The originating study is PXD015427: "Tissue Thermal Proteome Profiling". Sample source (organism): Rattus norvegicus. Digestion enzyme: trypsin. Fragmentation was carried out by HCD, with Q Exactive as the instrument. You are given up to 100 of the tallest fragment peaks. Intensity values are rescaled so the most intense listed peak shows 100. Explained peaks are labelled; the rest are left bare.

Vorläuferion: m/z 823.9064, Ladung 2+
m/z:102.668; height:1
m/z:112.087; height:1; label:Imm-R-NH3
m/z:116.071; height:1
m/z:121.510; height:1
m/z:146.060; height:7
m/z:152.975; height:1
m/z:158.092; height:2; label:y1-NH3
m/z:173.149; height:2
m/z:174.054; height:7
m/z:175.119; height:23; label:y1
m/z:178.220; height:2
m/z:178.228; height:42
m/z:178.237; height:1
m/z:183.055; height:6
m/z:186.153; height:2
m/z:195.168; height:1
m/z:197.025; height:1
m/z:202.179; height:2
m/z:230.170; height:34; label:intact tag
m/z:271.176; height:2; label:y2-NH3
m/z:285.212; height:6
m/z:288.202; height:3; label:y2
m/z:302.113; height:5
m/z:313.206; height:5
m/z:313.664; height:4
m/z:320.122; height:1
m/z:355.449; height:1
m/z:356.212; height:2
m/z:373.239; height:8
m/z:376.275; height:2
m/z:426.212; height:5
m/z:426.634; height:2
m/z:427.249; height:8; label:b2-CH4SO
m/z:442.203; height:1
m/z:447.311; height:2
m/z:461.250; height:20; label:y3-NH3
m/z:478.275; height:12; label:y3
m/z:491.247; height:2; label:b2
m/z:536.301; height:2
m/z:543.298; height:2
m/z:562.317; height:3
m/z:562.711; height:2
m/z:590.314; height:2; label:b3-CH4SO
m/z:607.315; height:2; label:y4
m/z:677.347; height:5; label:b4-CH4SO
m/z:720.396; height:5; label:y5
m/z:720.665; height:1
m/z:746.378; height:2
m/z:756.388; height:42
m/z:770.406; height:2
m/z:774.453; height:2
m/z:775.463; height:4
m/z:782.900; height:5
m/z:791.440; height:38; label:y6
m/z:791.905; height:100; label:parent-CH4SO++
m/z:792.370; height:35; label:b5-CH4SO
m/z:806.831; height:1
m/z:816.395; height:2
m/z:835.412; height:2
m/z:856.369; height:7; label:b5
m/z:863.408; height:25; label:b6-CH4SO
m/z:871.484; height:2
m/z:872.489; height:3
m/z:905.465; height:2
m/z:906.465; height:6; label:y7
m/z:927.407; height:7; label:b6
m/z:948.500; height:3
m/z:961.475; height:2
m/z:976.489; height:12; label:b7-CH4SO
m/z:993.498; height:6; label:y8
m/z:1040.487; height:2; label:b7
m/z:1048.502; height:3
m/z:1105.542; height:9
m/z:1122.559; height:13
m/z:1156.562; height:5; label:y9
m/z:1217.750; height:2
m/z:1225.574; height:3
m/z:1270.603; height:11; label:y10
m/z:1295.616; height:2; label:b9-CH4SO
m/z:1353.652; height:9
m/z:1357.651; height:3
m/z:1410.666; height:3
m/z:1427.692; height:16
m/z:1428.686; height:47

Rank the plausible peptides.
{"[TMT6plex]-M[Oxidation]NYSDAIEW[Trp->Kynurenin]LR": "90%"}

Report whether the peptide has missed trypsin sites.
No.